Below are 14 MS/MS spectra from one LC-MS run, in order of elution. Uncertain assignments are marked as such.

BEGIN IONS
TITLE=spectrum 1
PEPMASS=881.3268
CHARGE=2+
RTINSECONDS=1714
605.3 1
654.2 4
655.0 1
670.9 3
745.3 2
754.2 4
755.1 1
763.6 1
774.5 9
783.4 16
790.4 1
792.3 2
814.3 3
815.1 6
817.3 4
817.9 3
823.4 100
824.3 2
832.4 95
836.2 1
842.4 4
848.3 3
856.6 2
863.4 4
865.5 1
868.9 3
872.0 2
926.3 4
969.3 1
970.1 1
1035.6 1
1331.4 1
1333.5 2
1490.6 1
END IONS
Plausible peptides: {"SSS[Phospho]PRGEASS[Phospho]LNGESH": "30%", "SSS[Phospho]PRGEAS[Phospho]SLNGESH": "15%", "S[Phospho]SS[Phospho]PRGEASSLNGESH": "10%", "SSS[Phospho]PRGEASSLNGES[Phospho]H": "10%"}
The peaks do not settle the modification site.
Neutral mass: 1760.639 Da
Identified fragments for the leading candidate: 745.3 (y14-H3PO4(2+)), 754.2 (b8-H3PO4), 755.1 (b8-H3PO4 iso1), 823.4 (y7), 824.3 (y7 iso1), 832.4 (precursor-H3PO4(2+)), 1333.5 (b12)

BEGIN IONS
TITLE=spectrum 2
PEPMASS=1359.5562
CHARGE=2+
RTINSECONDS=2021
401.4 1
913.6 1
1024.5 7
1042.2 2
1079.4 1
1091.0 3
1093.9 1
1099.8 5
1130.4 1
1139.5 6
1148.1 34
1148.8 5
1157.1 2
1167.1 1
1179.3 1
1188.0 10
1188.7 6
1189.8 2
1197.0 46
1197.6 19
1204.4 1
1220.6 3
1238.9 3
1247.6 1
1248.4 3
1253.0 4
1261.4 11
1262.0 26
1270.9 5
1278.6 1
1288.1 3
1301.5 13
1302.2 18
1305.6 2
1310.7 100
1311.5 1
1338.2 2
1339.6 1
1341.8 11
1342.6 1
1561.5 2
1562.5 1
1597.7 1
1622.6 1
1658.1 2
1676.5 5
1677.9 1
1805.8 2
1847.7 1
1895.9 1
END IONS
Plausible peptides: {"SGT[Phospho]PPRPGSVTNMQADEC[Carbamidomethyl]TAT[Phospho]PQR": "55%", "S[Phospho]GTPPRPGSVTNMQADEC[Carbamidomethyl]TAT[Phospho]PQR": "15%", "SGT[Phospho]PPRPGSVTNMQADEC[Carbamidomethyl]T[Phospho]ATPQR": "5%"}
The peaks do not settle the modification site.
Neutral mass: 2717.098 Da
Identified fragments for the leading candidate: 1042.2 (y8), 1091.0 (y19-H2O(2+)), 1130.4 (y10-H3PO4), 1148.8 (y20(2+)), 1157.1 (y9), 1188.0 (y21-H2O(2+)), 1197.0 (y21(2+)), 1238.9 (y22-H3PO4(2+)), 1310.7 (precursor-H3PO4(2+)), 1561.5 (b15), 1562.5 (b15 iso1), 1676.5 (b16), 1805.8 (b17), 1847.7 (y17-H3PO4)

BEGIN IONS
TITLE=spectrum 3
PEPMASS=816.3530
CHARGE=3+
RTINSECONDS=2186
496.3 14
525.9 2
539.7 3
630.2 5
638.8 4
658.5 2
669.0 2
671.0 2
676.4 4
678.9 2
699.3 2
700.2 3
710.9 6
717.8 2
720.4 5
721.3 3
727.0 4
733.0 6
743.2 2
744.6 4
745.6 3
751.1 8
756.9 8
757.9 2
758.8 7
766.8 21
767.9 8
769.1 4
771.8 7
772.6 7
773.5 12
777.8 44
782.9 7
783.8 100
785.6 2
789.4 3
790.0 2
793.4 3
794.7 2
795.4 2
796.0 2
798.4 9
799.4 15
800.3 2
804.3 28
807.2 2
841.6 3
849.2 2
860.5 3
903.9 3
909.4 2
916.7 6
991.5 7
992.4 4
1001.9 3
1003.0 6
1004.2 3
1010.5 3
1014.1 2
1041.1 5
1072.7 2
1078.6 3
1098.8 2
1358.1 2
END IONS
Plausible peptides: {"YS[Phospho]PTSPKYS[Phospho]PTSPTYSPTTPK": "65%", "YSPTS[Phospho]PKYS[Phospho]PTSPTYSPTTPK": "15%"}
The peaks do not settle the modification site.
Neutral mass: 2446.037 Da
Identified fragments for the leading candidate: 496.3 (y9(2+)), 638.8 (y12(2+)), 783.8 (precursor-H3PO4(3+)), 793.4 (y7), 804.3 (y14(2+)), 860.5 (b15-H3PO4(2+)), 903.9 (b16-H3PO4(2+)), 909.4 (b15(2+)), 991.5 (y9), 992.4 (y9 iso1), 1003.0 (b18-H3PO4(2+)), 1078.6 (y10)

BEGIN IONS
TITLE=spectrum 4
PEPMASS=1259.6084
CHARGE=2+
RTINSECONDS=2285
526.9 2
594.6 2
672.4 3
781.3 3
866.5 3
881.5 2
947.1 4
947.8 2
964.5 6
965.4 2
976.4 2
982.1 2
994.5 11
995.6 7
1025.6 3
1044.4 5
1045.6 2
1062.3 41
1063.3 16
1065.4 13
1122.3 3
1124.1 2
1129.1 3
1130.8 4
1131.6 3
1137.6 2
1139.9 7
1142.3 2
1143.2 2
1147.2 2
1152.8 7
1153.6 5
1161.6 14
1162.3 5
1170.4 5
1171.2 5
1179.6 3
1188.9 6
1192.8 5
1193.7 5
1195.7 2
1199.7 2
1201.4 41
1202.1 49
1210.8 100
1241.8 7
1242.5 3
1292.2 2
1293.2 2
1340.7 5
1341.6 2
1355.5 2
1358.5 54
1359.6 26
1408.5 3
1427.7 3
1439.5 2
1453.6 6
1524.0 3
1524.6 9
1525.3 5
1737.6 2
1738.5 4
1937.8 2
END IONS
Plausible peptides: {"LSAVSS[Phospho]RPTT[Phospho]PPVAPPQAVSGPNK": "55%", "LSAVS[Phospho]SRPTT[Phospho]PPVAPPQAVSGPNK": "35%", "LS[Phospho]AVSSRPTT[Phospho]PPVAPPQAVSGPNK": "5%"}
The peaks do not settle the modification site.
Neutral mass: 2517.202 Da
Identified fragments for the leading candidate: 672.4 (y7), 781.3 (b7), 881.5 (b9-H3PO4), 982.1 (y19-H3PO4(2+)), 994.5 (y10), 995.6 (y10 iso1), 1025.6 (y20-H3PO4(2+)), 1062.3 (b10-H3PO4), 1063.3 (b10-H3PO4 iso1), 1065.4 (y11), 1137.6 (b23-H3PO4(2+)), 1210.8 (precursor-H3PO4(2+)), 1340.7 (y14-H2O), 1355.5 (b13-H3PO4), 1358.5 (y14), 1359.6 (y14 iso1), 1453.6 (b13), 1524.6 (b14)

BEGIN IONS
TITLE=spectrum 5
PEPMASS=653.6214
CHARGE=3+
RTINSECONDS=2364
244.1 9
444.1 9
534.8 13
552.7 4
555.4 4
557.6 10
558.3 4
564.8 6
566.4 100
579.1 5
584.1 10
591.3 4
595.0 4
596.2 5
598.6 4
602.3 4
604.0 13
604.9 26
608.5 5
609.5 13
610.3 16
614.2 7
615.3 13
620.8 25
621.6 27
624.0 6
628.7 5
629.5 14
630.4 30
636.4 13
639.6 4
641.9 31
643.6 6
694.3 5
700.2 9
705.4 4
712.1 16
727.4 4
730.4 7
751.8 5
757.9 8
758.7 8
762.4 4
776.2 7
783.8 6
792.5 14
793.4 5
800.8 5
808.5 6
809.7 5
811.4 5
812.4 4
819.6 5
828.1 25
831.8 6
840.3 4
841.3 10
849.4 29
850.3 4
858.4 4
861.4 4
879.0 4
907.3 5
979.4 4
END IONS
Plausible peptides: {"TS[Phospho]STDQQPNQSNFSLPK": "30%", "T[Phospho]SSTDQQPNQSNFSLPK": "25%", "TSST[Phospho]DQQPNQSNFSLPK": "25%", "TSS[Phospho]TDQQPNQSNFSLPK": "20%"}
The peaks do not settle the modification site.
Neutral mass: 1957.842 Da
Identified fragments for the leading candidate: 244.1 (y2), 444.1 (y4), 566.4 (y10(2+)), 584.1 (b10(2+)), 591.3 (y5), 602.3 (b6-H3PO4), 630.4 (y11(2+)), 694.3 (y12(2+)), 700.2 (b6), 705.4 (y6), 730.4 (b7-H3PO4), 751.8 (y13(2+)), 792.5 (y7), 793.4 (y7 iso1), 828.1 (b7), 849.4 (b15-H2O(2+))

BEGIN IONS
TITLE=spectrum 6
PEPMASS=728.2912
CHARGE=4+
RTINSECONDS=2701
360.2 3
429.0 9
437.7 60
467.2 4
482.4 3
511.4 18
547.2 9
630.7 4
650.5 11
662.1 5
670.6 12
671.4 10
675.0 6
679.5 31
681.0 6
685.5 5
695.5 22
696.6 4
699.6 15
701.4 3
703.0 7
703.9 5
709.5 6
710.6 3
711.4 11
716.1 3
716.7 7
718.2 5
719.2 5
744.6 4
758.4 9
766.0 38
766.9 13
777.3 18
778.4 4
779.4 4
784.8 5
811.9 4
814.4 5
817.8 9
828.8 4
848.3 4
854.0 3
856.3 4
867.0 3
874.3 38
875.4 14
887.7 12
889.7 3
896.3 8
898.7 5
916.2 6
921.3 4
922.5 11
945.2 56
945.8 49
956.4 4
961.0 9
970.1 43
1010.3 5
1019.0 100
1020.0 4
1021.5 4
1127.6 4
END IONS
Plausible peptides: {"MGQAGS[Phospho]TISNS[Phospho]HAQPFDFPDDSQNAK": "25%", "MGQAGS[Phospho]TIS[Phospho]NSHAQPFDFPDDSQNAK": "20%", "MGQAGST[Phospho]ISNS[Phospho]HAQPFDFPDDSQNAK": "10%", "MGQAGS[Phospho]T[Phospho]ISNSHAQPFDFPDDSQNAK": "10%"}
The peaks do not settle the modification site.
Neutral mass: 2909.136 Da
Identified fragments for the leading candidate: 437.7 (y8(2+)), 511.4 (y9(2+)), 547.2 (y5), 716.7 (b14-H3PO4(2+)), 766.0 (b14(2+)), 777.3 (y7), 778.4 (y7 iso1), 814.4 (b15(2+)), 856.3 (y8-H2O), 874.3 (y8), 875.4 (y8 iso1), 887.7 (b16(2+)), 945.2 (b17(2+)), 970.1 (b18-H3PO4(2+)), 1019.0 (b18(2+)), 1021.5 (y9)

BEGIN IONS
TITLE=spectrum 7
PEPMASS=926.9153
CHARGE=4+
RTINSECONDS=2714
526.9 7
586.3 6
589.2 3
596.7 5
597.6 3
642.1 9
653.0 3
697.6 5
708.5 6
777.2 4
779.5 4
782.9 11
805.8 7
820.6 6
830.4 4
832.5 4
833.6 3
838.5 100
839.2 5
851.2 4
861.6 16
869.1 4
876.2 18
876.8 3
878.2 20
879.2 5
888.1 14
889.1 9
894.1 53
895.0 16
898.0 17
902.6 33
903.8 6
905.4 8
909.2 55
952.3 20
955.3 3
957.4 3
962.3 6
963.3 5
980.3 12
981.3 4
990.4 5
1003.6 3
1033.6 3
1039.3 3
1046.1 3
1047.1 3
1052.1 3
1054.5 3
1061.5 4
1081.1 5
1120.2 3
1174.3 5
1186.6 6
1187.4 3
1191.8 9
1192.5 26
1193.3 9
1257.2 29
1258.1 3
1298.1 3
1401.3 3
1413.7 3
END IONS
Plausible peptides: {"YETASDAIEVIS[Phospho]PASS[Phospho]PAPPQEKPQAYQPDMVK": "70%", "YETASDAIEVISPAS[Phospho]S[Phospho]PAPPQEKPQAYQPDMVK": "10%", "YETASDAIEVIS[Phospho]PAS[Phospho]SPAPPQEKPQAYQPDMVK": "5%"}
The peaks do not settle the modification site.
Neutral mass: 3703.632 Da
Identified fragments for the leading candidate: 589.2 (y5), 642.1 (y17(3+)), 782.9 (y21(3+)), 838.5 (y22(3+)), 876.2 (y23(3+)), 902.6 (precursor-H3PO4(4+)), 905.4 (y16-NH3(2+) or y16-H2O(2+)), 909.2 (y24(3+)), 952.3 (y25(3+) or a9), 980.3 (b9), 981.3 (b9 iso1), 1192.5 (b11), 1193.3 (b11 iso1), 1257.2 (y22(2+))

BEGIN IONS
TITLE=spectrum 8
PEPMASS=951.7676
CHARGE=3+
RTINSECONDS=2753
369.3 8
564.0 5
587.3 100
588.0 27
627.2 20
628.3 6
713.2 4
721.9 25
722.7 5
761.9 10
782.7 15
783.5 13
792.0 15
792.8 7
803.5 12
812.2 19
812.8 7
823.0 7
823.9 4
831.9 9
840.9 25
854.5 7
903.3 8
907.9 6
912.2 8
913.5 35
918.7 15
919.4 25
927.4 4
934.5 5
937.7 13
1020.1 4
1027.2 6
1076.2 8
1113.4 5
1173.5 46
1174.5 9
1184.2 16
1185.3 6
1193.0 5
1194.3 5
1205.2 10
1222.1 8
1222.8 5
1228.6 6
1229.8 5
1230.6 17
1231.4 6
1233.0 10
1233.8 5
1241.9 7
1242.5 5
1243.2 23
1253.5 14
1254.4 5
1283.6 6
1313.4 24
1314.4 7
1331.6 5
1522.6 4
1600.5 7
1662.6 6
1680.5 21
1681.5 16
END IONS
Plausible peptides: {"SPLLS[Phospho]ASHSGNVT[Phospho]PTAPPYLQESSPR": "25%", "SPLLSAS[Phospho]HSGNVT[Phospho]PTAPPYLQESSPR": "15%", "S[Phospho]PLLSASHSGNVT[Phospho]PTAPPYLQESSPR": "10%", "SPLLSASHS[Phospho]GNVT[Phospho]PTAPPYLQESSPR": "10%"}
The peaks do not settle the modification site.
Neutral mass: 2852.281 Da
Identified fragments for the leading candidate: 587.3 (y10(2+)), 721.9 (y13(2+)), 792.0 (b16-H3PO4(2+)), 803.5 (y14-H2O(2+)), 812.2 (y14(2+)), 831.9 (b16-H2O(2+)), 840.9 (b16(2+) or b17-H3PO4(2+)), 918.7 (y16(2+)), 937.7 (b18(2+)), 1027.2 (b20-H3PO4(2+)), 1076.2 (b20(2+) or y9), 1113.4 (b11-H2O), 1173.5 (y10), 1174.5 (y10 iso1), 1222.1 (y22(2+)), 1230.6 (b12), 1231.4 (b12 iso1), 1242.5 (b24-H3PO4(2+)), 1662.6 (b16-H2O), 1680.5 (b16), 1681.5 (b16 iso1)

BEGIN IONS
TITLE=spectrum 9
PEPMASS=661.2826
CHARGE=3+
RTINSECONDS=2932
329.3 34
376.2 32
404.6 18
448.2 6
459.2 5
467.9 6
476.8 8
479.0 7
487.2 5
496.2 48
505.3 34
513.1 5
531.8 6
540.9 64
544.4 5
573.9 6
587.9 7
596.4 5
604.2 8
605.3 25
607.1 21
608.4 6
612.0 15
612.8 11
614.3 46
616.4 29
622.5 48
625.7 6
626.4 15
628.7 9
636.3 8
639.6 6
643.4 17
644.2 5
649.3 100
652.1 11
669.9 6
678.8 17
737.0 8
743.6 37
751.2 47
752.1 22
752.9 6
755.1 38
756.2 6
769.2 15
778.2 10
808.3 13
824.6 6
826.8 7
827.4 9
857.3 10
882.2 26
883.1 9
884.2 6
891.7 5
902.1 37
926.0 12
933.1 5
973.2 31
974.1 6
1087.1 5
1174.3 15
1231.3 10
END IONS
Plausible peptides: {"ISDYFEFAGGSGPGTS[Phospho]PGR": "98%"}
Modifications: phosphorylation on S16; Neutral mass: 1980.826 Da
Identified fragments: 329.3 (y3), 376.2 (y7(2+)), 404.6 (y8(2+)), 448.2 (y9(2+)), 476.8 (y10(2+)), 496.2 (y4 or y11-H2O(2+)), 505.3 (y11(2+)), 540.9 (y12(2+)), 587.9 (b11(2+)), 605.3 (y13-H2O(2+)), 607.1 (b12-H2O(2+)), 614.3 (y13(2+)), 616.4 (b12(2+)), 626.4 (b5), 628.7 (precursor-H3PO4(3+)), 678.8 (y14(2+)), 743.6 (b15(2+)), 751.2 (y7), 755.1 (b6), 756.2 (b6 iso1), 778.2 (b16-H3PO4(2+)), 808.3 (y8), 826.8 (b17-H3PO4(2+)), 827.4 (b16(2+)), 882.2 (y17-H2O(2+)), 902.1 (b7), 973.2 (b8), 974.1 (b8 iso1), 1087.1 (b10), 1174.3 (b11), 1231.3 (b12)

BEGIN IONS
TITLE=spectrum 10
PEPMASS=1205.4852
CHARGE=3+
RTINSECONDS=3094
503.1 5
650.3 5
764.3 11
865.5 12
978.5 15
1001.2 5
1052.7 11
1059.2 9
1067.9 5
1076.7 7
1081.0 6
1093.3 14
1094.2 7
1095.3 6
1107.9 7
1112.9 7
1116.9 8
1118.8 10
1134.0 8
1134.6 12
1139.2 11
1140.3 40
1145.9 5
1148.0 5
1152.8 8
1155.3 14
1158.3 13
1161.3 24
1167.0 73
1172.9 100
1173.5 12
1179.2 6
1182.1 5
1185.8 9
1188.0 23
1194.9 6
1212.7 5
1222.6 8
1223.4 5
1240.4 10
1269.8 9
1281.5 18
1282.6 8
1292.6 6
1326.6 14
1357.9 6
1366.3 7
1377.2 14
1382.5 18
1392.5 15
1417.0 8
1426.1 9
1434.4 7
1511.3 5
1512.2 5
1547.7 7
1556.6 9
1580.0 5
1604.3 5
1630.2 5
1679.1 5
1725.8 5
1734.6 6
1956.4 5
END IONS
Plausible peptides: {"EQTGQMADHLEGLS[Phospho]S[Phospho]DDEETSTDITNFNLEK": "80%", "EQT[Phospho]GQMADHLEGLSS[Phospho]DDEETSTDITNFNLEK": "10%", "EQT[Phospho]GQMADHLEGLS[Phospho]SDDEETSTDITNFNLEK": "5%"}
The peaks do not settle the modification site.
Neutral mass: 3613.434 Da
Identified fragments for the leading candidate: 503.1 (y4), 650.3 (y5), 764.3 (y6), 865.5 (y7), 978.5 (y8), 1052.7 (b18(2+)), 1067.9 (b19-H3PO4(2+)), 1093.3 (y9 or b10-H2O), 1107.9 (b19-H2O(2+)), 1116.9 (b19(2+)), 1118.8 (b20-H3PO4(2+)), 1139.2 (y20-H3PO4(2+)), 1158.3 (b20-H2O(2+)), 1167.0 (b20(2+)), 1172.9 (precursor-H3PO4(3+)), 1188.0 (y20(2+)), 1212.7 (b22-H3PO4(2+)), 1240.4 (b11), 1269.8 (b23-H3PO4(2+)), 1281.5 (y11), 1282.6 (y11 iso1), 1326.6 (b24-H3PO4(2+)), 1377.2 (b25-H3PO4(2+)), 1382.5 (y12), 1392.5 (b13-H2O), 1417.0 (b25-H2O(2+)), 1426.1 (b25(2+) or y24-H2O(2+)), 1434.4 (b26-H3PO4(2+)), 1547.7 (b27-H2O(2+)), 1556.6 (b27(2+)), 1630.2 (y29-H3PO4(2+)), 1679.1 (y29(2+)), 1725.8 (b30-H2O(2+))

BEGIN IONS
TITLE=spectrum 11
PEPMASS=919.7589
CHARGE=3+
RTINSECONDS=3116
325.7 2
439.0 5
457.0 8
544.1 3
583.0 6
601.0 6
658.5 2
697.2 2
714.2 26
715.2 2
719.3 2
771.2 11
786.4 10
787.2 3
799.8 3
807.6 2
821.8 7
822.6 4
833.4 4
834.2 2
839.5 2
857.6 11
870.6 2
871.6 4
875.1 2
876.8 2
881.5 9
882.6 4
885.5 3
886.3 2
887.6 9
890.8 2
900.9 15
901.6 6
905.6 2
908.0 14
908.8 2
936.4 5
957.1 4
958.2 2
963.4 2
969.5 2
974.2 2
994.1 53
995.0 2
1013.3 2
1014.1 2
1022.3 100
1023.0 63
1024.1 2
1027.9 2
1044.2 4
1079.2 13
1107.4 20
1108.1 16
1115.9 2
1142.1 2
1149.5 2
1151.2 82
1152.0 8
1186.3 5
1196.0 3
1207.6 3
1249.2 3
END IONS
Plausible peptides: {"[Acetyl]-AETLSGLGDASAAGAAAVS[Phospho]SAASETGTRR": "40%", "[Acetyl]-AETLSGLGDASAAGAAAVSS[Phospho]AASETGTRR": "25%", "[Acetyl]-AETLSGLGDASAAGAAAVSSAAS[Phospho]ETGTRR": "15%"}
The peaks do not settle the modification site.
Neutral mass: 2756.255 Da
Identified fragments for the leading candidate: 457.0 (b4), 544.1 (b5), 583.0 (b6-H2O), 601.0 (b6), 714.2 (b7), 715.2 (b7 iso1), 771.2 (b8), 786.4 (y16(2+)), 821.8 (y17(2+)), 857.6 (y18(2+)), 900.9 (y19(2+)), 936.4 (y20(2+)), 994.1 (y21(2+)), 1022.3 (y22(2+)), 1044.2 (b11), 1079.2 (y23(2+)), 1107.4 (y24(2+)), 1151.2 (y25(2+)), 1186.3 (b13)

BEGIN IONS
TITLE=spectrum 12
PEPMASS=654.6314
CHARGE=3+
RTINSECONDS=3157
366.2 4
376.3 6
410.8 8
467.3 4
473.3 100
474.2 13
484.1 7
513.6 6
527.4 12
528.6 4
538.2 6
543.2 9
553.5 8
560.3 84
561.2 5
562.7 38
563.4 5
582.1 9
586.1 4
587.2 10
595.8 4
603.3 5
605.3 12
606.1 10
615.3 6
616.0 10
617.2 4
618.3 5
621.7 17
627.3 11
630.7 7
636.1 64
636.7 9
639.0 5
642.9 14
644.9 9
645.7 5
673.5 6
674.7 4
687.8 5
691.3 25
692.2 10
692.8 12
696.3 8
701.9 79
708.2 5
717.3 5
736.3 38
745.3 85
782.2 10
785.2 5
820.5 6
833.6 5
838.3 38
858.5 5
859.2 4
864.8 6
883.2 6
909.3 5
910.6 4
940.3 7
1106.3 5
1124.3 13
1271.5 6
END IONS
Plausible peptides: {"S[Phospho]QSQASLTGLAFMSPSNR": "60%", "SQS[Phospho]QASLTGLAFMSPSNR": "25%", "SQSQAS[Phospho]LTGLAFMSPSNR": "10%"}
The peaks do not settle the modification site.
Neutral mass: 1960.872 Da
Identified fragments for the leading candidate: 473.3 (y4), 474.2 (y4 iso1), 484.1 (b5-H3PO4), 527.4 (b10(2+)), 543.2 (y5-NH3), 560.3 (y5), 561.2 (y5 iso1), 562.7 (b11(2+)), 582.1 (b5), 587.2 (b12-H3PO4(2+)), 627.3 (b12-H2O(2+)), 636.1 (b12(2+)), 691.3 (y6), 692.2 (y6 iso1), 692.8 (b13-H2O(2+)), 696.3 (b14-H3PO4(2+)), 701.9 (b13(2+)), 736.3 (b14-H2O(2+)), 745.3 (b14(2+)), 782.2 (b7), 838.3 (y7), 883.2 (b8), 909.3 (y8), 940.3 (b9), 1271.5 (b12)

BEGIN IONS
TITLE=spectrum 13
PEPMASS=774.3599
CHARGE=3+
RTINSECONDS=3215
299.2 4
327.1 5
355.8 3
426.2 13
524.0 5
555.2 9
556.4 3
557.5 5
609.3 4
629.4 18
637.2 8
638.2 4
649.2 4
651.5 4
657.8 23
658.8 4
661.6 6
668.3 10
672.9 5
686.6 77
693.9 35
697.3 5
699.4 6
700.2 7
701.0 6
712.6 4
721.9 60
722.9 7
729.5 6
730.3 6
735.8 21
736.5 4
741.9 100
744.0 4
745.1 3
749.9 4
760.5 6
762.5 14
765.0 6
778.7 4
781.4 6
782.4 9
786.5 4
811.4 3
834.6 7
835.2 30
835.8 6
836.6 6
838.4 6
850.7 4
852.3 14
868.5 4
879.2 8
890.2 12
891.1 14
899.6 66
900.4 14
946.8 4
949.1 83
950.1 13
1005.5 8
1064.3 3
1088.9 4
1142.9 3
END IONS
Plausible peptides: {"SGS[Phospho]IVELLAGGGSS[Phospho]C[Carbamidomethyl]SPVLSRK": "30%", "SGS[Phospho]IVELLAGGGS[Phospho]SC[Carbamidomethyl]SPVLSRK": "20%", "SGS[Phospho]IVELLAGGGSSC[Carbamidomethyl]S[Phospho]PVLSRK": "15%", "S[Phospho]GSIVELLAGGGSS[Phospho]C[Carbamidomethyl]SPVLSRK": "10%"}
The peaks do not settle the modification site.
Neutral mass: 2320.058 Da
Identified fragments for the leading candidate: 426.2 (b5-H3PO4), 555.2 (b6-H3PO4), 556.4 (b6-H3PO4 iso1), 629.4 (y11(2+)), 637.2 (y13-H3PO4(2+)), 657.8 (y12(2+)), 668.3 (b7-H3PO4), 672.9 (y14-H3PO4(2+)), 686.6 (y13(2+)), 693.9 (y20-H3PO4(3+)), 699.4 (y6), 721.9 (y14(2+)), 729.5 (y15-H3PO4(2+)), 741.9 (precursor-H3PO4(3+)), 781.4 (b8-H3PO4), 786.5 (y7), 811.4 (b17-H3PO4(2+)), 835.2 (y16(2+)), 852.3 (b9-H3PO4), 899.6 (y17(2+)), 949.1 (y18(2+)), 1005.5 (y19(2+))

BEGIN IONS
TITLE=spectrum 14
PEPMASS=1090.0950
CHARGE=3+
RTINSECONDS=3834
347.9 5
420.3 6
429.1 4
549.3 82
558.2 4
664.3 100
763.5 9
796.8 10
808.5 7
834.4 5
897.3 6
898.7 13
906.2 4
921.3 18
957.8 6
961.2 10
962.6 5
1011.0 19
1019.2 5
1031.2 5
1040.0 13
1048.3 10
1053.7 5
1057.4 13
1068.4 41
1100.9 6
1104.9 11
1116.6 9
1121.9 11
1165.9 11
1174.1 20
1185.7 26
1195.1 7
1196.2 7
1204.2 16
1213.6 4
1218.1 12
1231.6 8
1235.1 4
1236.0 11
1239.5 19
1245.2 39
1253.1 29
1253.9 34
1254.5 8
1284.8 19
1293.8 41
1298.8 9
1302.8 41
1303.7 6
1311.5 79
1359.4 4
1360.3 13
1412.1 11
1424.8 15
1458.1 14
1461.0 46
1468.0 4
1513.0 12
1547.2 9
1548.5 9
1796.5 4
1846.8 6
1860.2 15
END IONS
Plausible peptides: {"SAVHYDEDS[Phospho]GS[Phospho]EEETLQYFSAVDPNYR": "25%", "S[Phospho]AVHYDEDSGS[Phospho]EEETLQYFSAVDPNYR": "20%", "S[Phospho]AVHYDEDS[Phospho]GSEEETLQYFSAVDPNYR": "20%", "SAVHYDEDS[Phospho]GSEEET[Phospho]LQYFSAVDPNYR": "5%"}
The peaks do not settle the modification site.
Neutral mass: 3267.263 Da
Identified fragments for the leading candidate: 549.3 (y4), 558.2 (b5), 664.3 (y5), 763.5 (y6), 834.4 (y7), 898.7 (b15(2+)), 906.2 (b16-H3PO4(2+)), 921.3 (y8), 1019.2 (b17(2+)), 1057.4 (precursor-H3PO4(3+)), 1068.4 (y9), 1100.9 (b18(2+)), 1165.9 (b19-NH3(2+) or b19-H2O(2+)), 1174.1 (b19(2+)), 1213.6 (y10-H2O), 1218.1 (b20(2+)), 1231.6 (y10), 1253.9 (b21(2+) or b22-H3PO4(2+)), 1293.8 (b22-H2O(2+)), 1298.8 (y21(2+)), 1302.8 (b22(2+)), 1311.5 (b23-H3PO4(2+)), 1360.3 (b24-H3PO4(2+) or b23(2+)), 1548.5 (b13-H2O), 1796.5 (b15)

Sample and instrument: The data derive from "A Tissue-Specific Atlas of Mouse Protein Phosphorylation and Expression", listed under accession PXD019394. The sample was taken from Mus musculus. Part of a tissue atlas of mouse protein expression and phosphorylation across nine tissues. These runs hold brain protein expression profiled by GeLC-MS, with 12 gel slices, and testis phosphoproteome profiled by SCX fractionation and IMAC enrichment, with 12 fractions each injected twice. Sample conditions: run type: fraction series; material: testis; extract: phosphopeptides, SCX-IMAC enrichment; fraction: 4. Protease used: trypsin. Setup: LTQ Orbitrap, CID. Fragment m/z values are accurate only to about 0.5.